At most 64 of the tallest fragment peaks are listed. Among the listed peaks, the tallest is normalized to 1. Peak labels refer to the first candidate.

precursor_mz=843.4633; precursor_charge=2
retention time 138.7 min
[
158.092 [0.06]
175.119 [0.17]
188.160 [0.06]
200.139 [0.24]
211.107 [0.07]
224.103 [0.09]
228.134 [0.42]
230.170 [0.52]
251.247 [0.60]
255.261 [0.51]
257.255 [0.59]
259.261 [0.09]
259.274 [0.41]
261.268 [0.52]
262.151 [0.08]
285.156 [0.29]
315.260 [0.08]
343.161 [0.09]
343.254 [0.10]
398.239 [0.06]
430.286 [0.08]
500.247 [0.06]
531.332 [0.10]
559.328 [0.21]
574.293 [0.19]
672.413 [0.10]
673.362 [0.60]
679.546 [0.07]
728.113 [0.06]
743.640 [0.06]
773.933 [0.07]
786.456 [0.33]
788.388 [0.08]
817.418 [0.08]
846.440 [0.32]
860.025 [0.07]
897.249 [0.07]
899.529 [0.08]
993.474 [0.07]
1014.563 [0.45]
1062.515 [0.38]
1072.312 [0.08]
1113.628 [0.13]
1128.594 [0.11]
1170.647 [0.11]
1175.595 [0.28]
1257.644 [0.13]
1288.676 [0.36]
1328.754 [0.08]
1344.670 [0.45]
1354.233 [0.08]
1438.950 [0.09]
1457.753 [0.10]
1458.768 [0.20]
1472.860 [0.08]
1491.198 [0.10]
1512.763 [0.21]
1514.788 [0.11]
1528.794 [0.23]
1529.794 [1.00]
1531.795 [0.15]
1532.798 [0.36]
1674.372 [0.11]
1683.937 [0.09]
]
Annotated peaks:
228.13: b2
1062.52: y10
1288.68: y12
846.44: y8
285.16: b3
1175.60: y11
200.14: a2
175.12: y1
262.15: y2
211.11: b2-NH3
158.09: y1-NH3
398.24: b4
Ranked matches: {"NIGIIITDGVSNINSR": "very strong, 99%"}
Mods: none | Elemental formula: C71H124N22O25 | Precursor error: +0.7 ppm | Bonds covered: 8 of 15 | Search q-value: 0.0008 | Precursor neutral mass: 1684.912 Da | Order taken from the database: N1-I2, T7-D8, G9-N14

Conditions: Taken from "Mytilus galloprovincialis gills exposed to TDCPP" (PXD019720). Sample from Mytilus galloprovincialis. The sample: run type: fraction series; material: gills; mixed conditions: control, solvent control (acetone) and TDCPP 10 µg/L at 7 and 28 days; extract: high pH reversed-phase peptide fraction; fraction: fraction 4. Proteins were cut into peptides with trypsin. The mass spectrometer was LTQ Orbitrap Elite.